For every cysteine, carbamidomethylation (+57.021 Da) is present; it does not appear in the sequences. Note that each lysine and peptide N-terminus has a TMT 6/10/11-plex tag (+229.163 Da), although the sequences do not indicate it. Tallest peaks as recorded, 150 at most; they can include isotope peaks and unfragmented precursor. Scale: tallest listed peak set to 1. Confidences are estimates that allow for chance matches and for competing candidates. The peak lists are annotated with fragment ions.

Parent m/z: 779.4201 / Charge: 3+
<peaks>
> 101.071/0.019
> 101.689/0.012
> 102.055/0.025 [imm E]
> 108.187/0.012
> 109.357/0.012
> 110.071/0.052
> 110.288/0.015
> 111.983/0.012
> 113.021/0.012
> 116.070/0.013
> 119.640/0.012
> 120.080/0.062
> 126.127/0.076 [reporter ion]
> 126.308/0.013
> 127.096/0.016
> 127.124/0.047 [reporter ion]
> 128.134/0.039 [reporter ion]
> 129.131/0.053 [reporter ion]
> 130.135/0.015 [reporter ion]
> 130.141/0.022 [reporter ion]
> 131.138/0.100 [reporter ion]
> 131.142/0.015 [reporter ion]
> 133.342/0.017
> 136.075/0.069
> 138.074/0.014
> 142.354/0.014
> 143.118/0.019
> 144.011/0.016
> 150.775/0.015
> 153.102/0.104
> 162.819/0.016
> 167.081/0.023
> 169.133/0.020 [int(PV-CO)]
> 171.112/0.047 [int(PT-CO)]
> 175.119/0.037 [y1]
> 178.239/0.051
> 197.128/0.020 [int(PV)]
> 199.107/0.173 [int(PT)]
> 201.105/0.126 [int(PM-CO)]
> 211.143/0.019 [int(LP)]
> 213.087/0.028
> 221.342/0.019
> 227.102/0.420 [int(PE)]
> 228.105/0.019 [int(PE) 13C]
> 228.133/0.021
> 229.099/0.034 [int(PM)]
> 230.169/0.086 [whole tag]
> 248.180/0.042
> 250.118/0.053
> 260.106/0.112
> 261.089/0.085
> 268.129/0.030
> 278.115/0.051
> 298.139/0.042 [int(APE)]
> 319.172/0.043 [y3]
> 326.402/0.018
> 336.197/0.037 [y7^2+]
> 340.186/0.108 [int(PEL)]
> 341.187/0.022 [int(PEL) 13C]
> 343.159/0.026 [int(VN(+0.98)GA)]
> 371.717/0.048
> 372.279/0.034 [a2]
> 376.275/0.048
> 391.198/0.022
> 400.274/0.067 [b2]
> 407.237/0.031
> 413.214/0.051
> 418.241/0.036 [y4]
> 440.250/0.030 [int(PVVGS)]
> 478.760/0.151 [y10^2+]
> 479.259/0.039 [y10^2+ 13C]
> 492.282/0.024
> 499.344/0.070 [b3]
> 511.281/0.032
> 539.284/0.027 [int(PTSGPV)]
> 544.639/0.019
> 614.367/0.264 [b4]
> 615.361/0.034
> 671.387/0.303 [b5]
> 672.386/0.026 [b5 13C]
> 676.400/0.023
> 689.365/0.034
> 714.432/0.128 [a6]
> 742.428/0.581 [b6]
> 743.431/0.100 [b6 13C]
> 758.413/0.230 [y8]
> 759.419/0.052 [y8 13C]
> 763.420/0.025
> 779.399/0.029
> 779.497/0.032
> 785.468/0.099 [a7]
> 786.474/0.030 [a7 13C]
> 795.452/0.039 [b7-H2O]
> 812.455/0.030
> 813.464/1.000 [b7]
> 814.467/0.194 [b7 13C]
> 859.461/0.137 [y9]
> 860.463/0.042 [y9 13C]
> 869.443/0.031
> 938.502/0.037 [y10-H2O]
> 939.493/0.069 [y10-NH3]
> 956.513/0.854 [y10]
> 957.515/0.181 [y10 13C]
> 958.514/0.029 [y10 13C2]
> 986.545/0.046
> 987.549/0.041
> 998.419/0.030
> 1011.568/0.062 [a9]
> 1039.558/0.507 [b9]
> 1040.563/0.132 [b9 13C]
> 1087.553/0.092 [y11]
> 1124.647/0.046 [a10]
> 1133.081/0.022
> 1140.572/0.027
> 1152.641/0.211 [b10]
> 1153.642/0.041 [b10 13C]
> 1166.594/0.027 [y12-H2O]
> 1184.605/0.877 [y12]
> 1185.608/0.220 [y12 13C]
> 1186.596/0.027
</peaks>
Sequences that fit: {"GIVN(+0.98)GAAPELPMPTSGPVVGSR": 0.95}
Monoisotopic mass: 2335.2409 Da
Error: -1.0 ppm
Explained intensity: 83%
Cleavages seen: 16 of 21
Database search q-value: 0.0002
Protein match: V-type proton ATPase subunit B, brain isoform (PGM1, A0ABI7ZMF7)
Protein positions: 149-170
Observed mass: 2335.238 Da
Residues the ladder does not order: G1-I2, P8-E9, G16-V18, G20-S21

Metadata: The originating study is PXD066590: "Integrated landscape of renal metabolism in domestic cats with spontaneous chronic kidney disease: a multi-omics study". Organism: Felis catus. Recorded for this sample: material: kidney cortex. Proteins were subjected to digestion with trypsin. Spectrometer: Orbitrap Fusion Lumos.